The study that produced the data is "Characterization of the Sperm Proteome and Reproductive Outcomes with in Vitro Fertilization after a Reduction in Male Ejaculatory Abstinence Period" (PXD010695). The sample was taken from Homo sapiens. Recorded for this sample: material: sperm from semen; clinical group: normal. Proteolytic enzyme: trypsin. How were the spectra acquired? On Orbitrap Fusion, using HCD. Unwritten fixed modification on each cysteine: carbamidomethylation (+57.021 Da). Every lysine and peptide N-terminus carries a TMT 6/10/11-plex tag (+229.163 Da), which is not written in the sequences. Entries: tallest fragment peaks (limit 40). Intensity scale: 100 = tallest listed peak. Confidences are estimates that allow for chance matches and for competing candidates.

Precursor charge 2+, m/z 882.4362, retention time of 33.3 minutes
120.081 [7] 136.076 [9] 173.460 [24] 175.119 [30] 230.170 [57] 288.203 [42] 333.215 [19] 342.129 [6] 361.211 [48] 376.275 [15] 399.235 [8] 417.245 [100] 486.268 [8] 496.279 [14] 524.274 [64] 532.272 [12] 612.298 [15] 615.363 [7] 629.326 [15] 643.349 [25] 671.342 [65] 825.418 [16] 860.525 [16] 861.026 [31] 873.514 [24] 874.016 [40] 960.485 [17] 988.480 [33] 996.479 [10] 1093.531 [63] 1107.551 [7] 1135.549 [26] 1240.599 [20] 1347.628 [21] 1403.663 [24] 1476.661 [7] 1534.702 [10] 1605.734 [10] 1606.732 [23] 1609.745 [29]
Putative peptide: MYFPGYFPN[Deamidated]ELR
Assignment confidence: very strong
Modified residues: deamidation on N9
Chemical formula: C82[13C]4H119N16[15N]O21S
Calculated mass: 1762.8592 Da
Mass error: -0.7 ppm
Share of listed intensity explained: 77%
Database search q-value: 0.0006
Observed mass: 1762.858 Da
Peak assignments: 417.245 y3 | 671.342 b3 | 524.274 b2 | 1093.531 y9 | 230.170 cleaved tag | 361.211 b1 | 288.203 y2 | 988.480 b6 | 175.119 y1 | 1135.549 b7 | 643.349 a3 | 1403.663 y11 | 1347.628 b9 | 1240.599 y10 | 333.215 a1 | 960.485 a6 | 825.418 b5 | 629.326 y5 | 612.298 y5-NH3 | 496.279 a2 | 532.272 y4 | 996.479 y8 | 136.076 imm Y | 399.235 y3-H2O | 120.081 imm F | 1476.661 b10 | 1107.551 a7 | 342.129 PN[Deamidated]E internal